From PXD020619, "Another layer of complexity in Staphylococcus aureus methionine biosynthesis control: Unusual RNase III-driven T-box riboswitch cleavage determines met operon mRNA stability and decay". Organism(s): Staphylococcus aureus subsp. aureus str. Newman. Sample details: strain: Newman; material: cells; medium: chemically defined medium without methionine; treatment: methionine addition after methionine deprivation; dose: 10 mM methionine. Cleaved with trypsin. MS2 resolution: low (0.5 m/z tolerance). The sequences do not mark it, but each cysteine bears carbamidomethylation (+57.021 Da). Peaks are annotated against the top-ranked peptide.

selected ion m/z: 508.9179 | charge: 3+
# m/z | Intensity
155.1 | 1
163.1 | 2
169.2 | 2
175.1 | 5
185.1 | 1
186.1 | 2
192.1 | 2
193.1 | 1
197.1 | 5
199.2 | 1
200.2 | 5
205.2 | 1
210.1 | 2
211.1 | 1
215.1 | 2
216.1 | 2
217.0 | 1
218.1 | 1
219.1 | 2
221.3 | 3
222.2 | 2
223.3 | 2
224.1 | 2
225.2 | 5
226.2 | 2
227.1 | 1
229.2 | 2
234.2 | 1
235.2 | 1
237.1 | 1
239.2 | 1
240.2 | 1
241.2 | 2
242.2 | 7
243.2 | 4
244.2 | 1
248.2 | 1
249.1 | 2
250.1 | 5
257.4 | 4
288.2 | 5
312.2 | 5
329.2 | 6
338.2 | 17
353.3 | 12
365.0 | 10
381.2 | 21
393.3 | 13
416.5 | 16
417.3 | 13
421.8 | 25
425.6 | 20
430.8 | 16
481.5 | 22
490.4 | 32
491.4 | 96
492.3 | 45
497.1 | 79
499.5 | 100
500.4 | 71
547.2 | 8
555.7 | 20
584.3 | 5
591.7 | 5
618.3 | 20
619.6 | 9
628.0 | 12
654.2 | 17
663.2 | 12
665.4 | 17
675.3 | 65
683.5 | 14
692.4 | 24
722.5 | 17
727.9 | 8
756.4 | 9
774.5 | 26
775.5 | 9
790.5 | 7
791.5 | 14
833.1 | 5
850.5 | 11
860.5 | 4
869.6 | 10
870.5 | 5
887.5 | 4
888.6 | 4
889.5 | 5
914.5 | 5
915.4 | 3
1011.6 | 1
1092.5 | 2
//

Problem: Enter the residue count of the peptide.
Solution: A total of 14 residues.

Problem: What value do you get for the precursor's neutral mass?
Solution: 1523.732 Da; that is (m/z − 1.00728) times 3.

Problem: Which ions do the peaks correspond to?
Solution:
175.1	y1 +R
288.2	y2 +I
416.5	y3 +Q
618.3	y5 +SD
675.3	y6 +G
338.2	y6 2+
860.5	y8 +GQ
430.8	y8 2+
663.2	y12 2+
200.2	b2 +AK
665.4	b6
722.5	b7 +G
850.5	b8 +Q
425.6	b8 2+
619.6	b12 2+
393.3	y7-H2O 2+
421.8	y8-H2O 2+
889.5	b9-H2O
555.7	b11 2+ or y10 2+

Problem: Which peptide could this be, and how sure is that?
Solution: AKSQSYGQGSDQIR, very strong

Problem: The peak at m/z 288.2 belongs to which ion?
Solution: m/z 288.2: y2, the last 2 residues (IR), charge 1+.

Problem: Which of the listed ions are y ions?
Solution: y1, y2, y3, y5, y6, y8 and y12.

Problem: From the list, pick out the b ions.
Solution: b2, b6, b7, b8 and b12.

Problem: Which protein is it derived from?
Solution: Type VII secretion system extracellular protein A (esxA, P0C046), residues 13 to 26.